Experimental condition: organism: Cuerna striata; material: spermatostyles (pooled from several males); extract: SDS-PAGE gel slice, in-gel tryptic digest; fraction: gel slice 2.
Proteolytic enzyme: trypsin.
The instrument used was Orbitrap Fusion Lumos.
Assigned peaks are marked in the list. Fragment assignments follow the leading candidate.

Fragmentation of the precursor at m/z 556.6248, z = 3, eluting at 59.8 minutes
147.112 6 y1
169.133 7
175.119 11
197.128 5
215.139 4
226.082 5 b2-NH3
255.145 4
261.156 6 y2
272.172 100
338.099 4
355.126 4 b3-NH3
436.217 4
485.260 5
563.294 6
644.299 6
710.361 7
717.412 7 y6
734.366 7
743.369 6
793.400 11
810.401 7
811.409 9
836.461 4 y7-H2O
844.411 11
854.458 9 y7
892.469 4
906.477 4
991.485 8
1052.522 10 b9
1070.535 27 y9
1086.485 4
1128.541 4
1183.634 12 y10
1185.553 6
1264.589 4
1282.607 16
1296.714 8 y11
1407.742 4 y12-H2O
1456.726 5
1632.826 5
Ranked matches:
- NQELISEHTIEINK (0.99)
Matched intensity: 27%
Precursor neutral mass: 1666.853 Da
Order not fixed by the main ion series: N1-E3, S6-E7, I10-I12
Looks chimeric with: IPVQTHFTVEQDPR (3+), giving y1 175.119; y2 272.172; y5 644.299; y6 743.369; y7 844.411; y8 991.485; y9 1128.541